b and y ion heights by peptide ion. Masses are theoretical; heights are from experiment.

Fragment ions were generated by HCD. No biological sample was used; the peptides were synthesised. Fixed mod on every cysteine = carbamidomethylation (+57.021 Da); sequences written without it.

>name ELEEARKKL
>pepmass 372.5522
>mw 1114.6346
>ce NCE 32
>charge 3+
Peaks
132.10|436 = y1;243.13|91 = b2;260.20|963 = y2;308.22|400 = y5(2+);
372.74|563 = y6(2+);388.29|236 = y3;437.26|999 = y7(2+);492.78|145 = b8(2+);
493.80|145 = y8(2+);544.39|91 = y4;615.43|636 = y5;728.36|163 = b6;
744.47|400 = y6;856.45|218 = b7;873.52|200 = y7
END

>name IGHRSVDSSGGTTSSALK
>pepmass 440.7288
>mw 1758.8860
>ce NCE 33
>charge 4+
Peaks
147.11|589 = y1;171.11|110 = b2;209.64|20 = y4(2+);232.64|20 = b4(2+);
253.15|40 = y5(2+);260.20|300 = y2;276.16|50 = b5(2+);303.68|40 = y6(2+);
308.17|70 = b3;313.83|20 = b9(3+);325.69|60 = b6(2+);331.23|210 = y3;
383.20|230 = b7(2+);418.27|559 = y4;419.21|20 = b13(3+);426.72|160 = b8(2+);
448.22|20 = b14(3+);464.27|40 = b4;470.24|120 = b9(2+);498.75|290 = b10(2+);
505.30|999 = y5;527.26|490 = b11(2+);555.77|60 = y12(2+);577.78|100 = b12(2+);
605.30|50 = y13(2+);606.35|410 = y6;650.37|60 = b6;715.34|20 = b15(2+);
765.40|140 = b7;852.43|30 = b8;939.46|40 = b9;996.49|30 = b10;
1053.51|80 = b11
END

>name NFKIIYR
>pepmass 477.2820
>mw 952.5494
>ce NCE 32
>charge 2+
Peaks
175.12|140 = y1;262.12|80 = b2;338.18|80 = y2;346.73|180 = y5(2+);
390.21|20 = b3;420.26|140 = y6(2+);451.27|480 = y3;503.30|60 = b4;
564.35|999 = y4;692.45|709 = y5;839.51|60 = y6
END

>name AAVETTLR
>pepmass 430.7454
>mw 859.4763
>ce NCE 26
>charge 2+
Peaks
143.08|240 = b2;175.12|70 = y1;242.15|130 = b3;288.20|30 = y2;
359.71|100 = y6(2+);371.19|20 = b4;389.25|80 = y3;490.30|669 = y4;
619.34|999 = y5;718.41|599 = y6;789.45|70 = y7
END

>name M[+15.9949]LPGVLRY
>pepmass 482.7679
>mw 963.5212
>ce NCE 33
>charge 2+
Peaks
182.08|80 = y1;261.13|70 = b2;338.18|10 = y2;352.71|180 = y6(2+);
451.27|40 = y3;550.33|30 = y4;607.36|140 = y5;704.41|999 = y6;
817.49|20 = y7
END

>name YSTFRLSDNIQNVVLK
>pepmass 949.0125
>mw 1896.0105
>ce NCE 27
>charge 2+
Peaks
147.11|290 = y1;260.20|699 = y2;359.27|440 = y3;458.33|100 = y4;
542.76|90 = b9(2+);572.38|150 = y5;599.30|80 = b10(2+);655.32|170 = b5;
663.33|240 = b11(2+);699.91|30 = y12(2+);700.44|90 = y6;720.35|789 = b12(2+);
768.40|180 = b6;769.88|999 = b13(2+);813.52|30 = y7;819.42|260 = b14(2+);
855.44|80 = b7;867.48|50 = y15(2+);875.96|100 = b15(2+);927.56|370 = y8;
970.46|529 = b8;1042.59|30 = y9;1084.51|120 = b9;1129.62|80 = y10;
1197.59|330 = b10;1242.71|50 = y11;1325.65|280 = b11;1439.69|190 = b12;
1538.76|330 = b13;1637.83|400 = b14;1750.91|180 = b15
END

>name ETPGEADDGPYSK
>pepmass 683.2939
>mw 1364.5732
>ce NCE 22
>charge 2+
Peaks
231.10|40 = b2;234.14|10 = y2;551.28|20 = y5;568.25|999 = y11(2+);
618.77|10 = y12(2+);666.31|10 = y6;781.34|20 = y7;852.37|50 = y8;
1038.44|10 = y10;1135.49|60 = y11
END

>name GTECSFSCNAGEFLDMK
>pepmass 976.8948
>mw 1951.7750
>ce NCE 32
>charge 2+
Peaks
147.11|390 = y1;159.08|180 = b2;278.15|999 = y2;288.12|120 = b3;
393.18|619 = y3;506.26|490 = y4;535.18|90 = b5;653.33|809 = y5;
782.38|200 = y6;839.40|779 = y7;910.43|500 = y8;1024.48|460 = y9;
1184.51|460 = y10;1271.54|949 = y11;1418.61|420 = y12;1505.64|250 = y13;
1665.67|100 = y14
END

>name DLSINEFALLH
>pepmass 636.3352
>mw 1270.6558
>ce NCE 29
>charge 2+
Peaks
156.08|420 = y1;229.12|629 = b2;269.16|410 = y2;316.15|819 = b3;
453.28|170 = y4;600.35|370 = y5;729.39|250 = y6;843.44|999 = y7;
956.52|300 = y8;1043.55|480 = y9
END

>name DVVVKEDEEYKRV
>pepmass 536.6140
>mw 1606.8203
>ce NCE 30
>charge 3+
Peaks
215.10|546 = b2;274.19|53 = y2;283.18|120 = y4(2+);314.17|213 = b3;
347.70|27 = y5(2+);402.28|80 = y3;412.22|133 = y6(2+);413.24|27 = b4;
469.73|27 = y7(2+);534.25|120 = y8(2+);565.35|133 = y4;598.30|893 = y9(2+);
647.84|893 = y10(2+);694.39|53 = y5;697.37|999 = y11(2+);785.40|40 = b7;
823.43|53 = y6;938.46|67 = y7;1067.50|120 = y8;1195.60|27 = y9
END

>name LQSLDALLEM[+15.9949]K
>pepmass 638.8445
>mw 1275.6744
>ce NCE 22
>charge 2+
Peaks
147.11|22 = y1;242.15|834 = b2;294.15|88 = y2;329.18|132 = b3;
423.19|110 = y3;442.27|33 = b4;536.27|143 = y4;557.29|55 = b5;
582.30|121 = y10(2+);628.33|22 = b6;649.36|77 = y5;720.40|110 = y6;
741.41|44 = b7;835.42|209 = y7;854.50|33 = b8;948.51|121 = y8;
983.54|11 = b9;1035.54|999 = y9
END

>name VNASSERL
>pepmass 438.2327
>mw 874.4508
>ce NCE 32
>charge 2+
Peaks
132.10|20 = y1;214.12|400 = b2;285.16|60 = b3;288.20|80 = y2;
417.25|60 = y3;504.28|410 = y4;591.31|609 = y5;662.35|999 = y6;
776.39|669 = y7
END

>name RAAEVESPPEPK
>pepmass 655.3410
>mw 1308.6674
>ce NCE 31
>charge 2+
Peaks
147.11|60 = y1;244.17|999 = y2;372.19|30 = b7(2+);420.71|20 = b8(2+);
428.23|40 = b4;469.24|10 = b9(2+);470.26|60 = y4;527.29|30 = b5;
567.31|200 = y5;582.29|10 = b11(2+);654.35|100 = y6;656.34|230 = b6;
743.37|330 = b7;783.39|10 = y7;840.42|20 = b8;882.46|20 = y8;
937.47|20 = b9;1066.52|929 = b10;1153.57|20 = y11
END